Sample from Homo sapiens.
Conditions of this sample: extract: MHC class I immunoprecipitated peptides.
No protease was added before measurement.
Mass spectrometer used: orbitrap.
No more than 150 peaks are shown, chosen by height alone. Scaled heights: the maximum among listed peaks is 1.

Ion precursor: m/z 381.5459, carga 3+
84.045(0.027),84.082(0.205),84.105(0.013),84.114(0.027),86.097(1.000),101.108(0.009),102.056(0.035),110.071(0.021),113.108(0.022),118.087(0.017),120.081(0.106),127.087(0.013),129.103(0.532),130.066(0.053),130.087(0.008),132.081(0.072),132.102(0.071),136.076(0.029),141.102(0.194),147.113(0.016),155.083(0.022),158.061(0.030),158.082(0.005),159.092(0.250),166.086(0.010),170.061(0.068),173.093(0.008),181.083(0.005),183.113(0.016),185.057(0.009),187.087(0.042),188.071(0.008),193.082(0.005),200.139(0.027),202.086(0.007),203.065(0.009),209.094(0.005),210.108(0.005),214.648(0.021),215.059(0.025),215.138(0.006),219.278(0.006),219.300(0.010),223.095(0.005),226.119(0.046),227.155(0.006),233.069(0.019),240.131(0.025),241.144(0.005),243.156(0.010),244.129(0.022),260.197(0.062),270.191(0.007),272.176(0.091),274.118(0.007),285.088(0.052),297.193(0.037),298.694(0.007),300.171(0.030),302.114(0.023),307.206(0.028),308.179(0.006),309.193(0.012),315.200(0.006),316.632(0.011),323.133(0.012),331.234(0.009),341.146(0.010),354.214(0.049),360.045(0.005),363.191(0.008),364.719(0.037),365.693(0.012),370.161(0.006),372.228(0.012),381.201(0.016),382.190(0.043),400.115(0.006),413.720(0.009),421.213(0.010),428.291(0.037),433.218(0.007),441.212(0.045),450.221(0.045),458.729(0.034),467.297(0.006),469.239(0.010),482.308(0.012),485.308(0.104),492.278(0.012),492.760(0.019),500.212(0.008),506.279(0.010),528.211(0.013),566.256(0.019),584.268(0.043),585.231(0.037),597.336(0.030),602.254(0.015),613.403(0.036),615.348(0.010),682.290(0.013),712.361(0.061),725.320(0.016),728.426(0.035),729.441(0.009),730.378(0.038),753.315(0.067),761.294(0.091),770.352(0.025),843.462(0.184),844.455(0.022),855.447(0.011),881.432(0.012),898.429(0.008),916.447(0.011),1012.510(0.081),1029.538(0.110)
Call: LWDDKGPAKI (prob. 99%)
Calculated monoisotopic mass: 1141.6132 Da; Mass error: +2.4 ppm; Matched intensity: 52%; From protein: Cullin-5 (CUL5, Q93034); Measured neutral mass: 1141.616 Da
Fragment ions: y1 = 132.102; y2 = 260.197; y3 = 331.234; y4 = 428.291; y4++ = 214.648; y5 = 485.308; y5++ = 243.156; y6 = 613.403; y6++ = 307.206; y7 = 728.426; y7++ = 364.719; y8 = 843.462; y9 = 1029.538; b2 = 300.171; y6-NH3++ = 298.694; y8-NH3++ = 413.720; y9-NH3 = 1012.510; b8-H2O++ = 433.218; a2 = 272.176; internal GP-CO = 127.087; internal GP = 155.083; internal AK = 200.139; internal GPA = 226.119; internal DK = 244.129; internal WD-CO = 274.118; internal PAK = 297.193; internal WD = 302.114; internal KGPA = 354.214; immonium K-NH3 = 84.082; immonium L/I = 86.097; immonium K = 101.108; immonium W = 159.092